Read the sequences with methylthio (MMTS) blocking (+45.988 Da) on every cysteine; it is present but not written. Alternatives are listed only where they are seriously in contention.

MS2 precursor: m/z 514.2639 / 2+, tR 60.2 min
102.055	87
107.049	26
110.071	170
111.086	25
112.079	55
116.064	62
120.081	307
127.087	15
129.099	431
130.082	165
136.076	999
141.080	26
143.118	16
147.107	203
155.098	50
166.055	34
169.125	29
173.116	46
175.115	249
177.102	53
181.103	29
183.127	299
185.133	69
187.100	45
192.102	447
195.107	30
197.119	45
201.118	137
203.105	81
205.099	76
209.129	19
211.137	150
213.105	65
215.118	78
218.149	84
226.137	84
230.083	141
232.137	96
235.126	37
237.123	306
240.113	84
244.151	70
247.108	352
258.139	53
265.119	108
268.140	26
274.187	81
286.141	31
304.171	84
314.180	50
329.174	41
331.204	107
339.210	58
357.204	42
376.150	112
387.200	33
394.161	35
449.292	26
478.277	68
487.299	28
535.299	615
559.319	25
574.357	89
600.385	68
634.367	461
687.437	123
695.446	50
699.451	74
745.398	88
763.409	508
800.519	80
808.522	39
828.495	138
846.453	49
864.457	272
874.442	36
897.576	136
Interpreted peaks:
imm E 102.055
imm F 120.081
imm Y 136.076
y2 232.137
a2 237.123
b2-H2O 247.108
b2 265.119
int. EVG 286.141
y3-NH3 314.180
b3-H2O 376.150
b3 394.161
y4 478.277
y5 535.299
y6 634.367
y7-H2O 745.398
y7 763.409
y8-H2O 846.453
y8 864.457
Interpretation: YTEVGFVGR
P(correct): 99%
Modifications: none; Calculated mass: 1026.5134 Da; Error: -0.2 ppm; Bond coverage: 6 of 8; From protein: ATP-dependent protease ATPase subunit HslU (hslU, A8FL80); Protein positions: 85-93; Measured neutral mass: 1026.513 Da

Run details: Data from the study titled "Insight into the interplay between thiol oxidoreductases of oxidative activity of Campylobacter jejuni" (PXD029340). The sample is from Campylobacter jejuni subsp. jejuni 81116. Experimental condition: strain: 81116; genome: CP000814; material: cells; extract: periplasmic proteins (osmotic shock, TCA precipitation); medium: BHI with 5% fetal bovine serum; time: 16-18 h; setting: microaerobic, 37 °C. For digestion, trypsin was used. Source instrument: Q Exactive.